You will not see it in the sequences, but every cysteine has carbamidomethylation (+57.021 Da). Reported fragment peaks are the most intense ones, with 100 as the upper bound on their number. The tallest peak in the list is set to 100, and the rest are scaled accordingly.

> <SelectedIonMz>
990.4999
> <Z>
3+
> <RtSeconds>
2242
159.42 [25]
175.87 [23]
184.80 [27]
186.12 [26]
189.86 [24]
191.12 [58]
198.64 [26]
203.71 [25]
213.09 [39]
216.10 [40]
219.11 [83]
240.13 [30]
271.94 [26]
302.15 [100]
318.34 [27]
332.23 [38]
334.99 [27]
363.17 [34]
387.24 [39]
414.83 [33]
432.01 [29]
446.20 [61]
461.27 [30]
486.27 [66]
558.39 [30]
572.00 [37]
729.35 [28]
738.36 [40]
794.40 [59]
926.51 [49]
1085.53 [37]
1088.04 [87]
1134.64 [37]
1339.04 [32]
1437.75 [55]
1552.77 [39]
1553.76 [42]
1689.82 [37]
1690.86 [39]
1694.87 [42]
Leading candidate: FASQFTIPGFIAHDTSDKIVAFDEGKK (90%)
Formula: C137H205N33O41 | Precursor mass error: -6.5 ppm | Source protein: Hydrolase or acyltransferase (Alpha/beta hydrolase superfamily)-like protein (Fjoh_0235, A5FNF1) | Protein positions: 221-247 | Protein's organism: Flavobacterium johnsoniae | Neutral mass: 2968.478 Da | Residues the ladder does not order: F1-A2, S3-I7, P8-A12, T15-D17, K18-V20, A21-D23, G25-K27
Identified fragments: 191.12: a2, 219.11: b2, 302.15: internal PGF, 332.23: y3, 363.17: internal SQF, 461.27: y4, 486.27: internal PGFIA, 794.40: y7, 1088.04: y20 2+, 1134.64: y10, 1437.75: y13, 1552.77: y14, 1689.82: y15

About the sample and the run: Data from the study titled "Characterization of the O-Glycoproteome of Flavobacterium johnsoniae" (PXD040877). The sample is from Flavobacterium johnsoniae UW101. Conditions of this sample: strain: UW101; material: soluble fraction; extract: SDS-PAGE gel bands, trypsin digest. The proteins had been digested by trypsin. These spectra were measured on Orbitrap Fusion Lumos.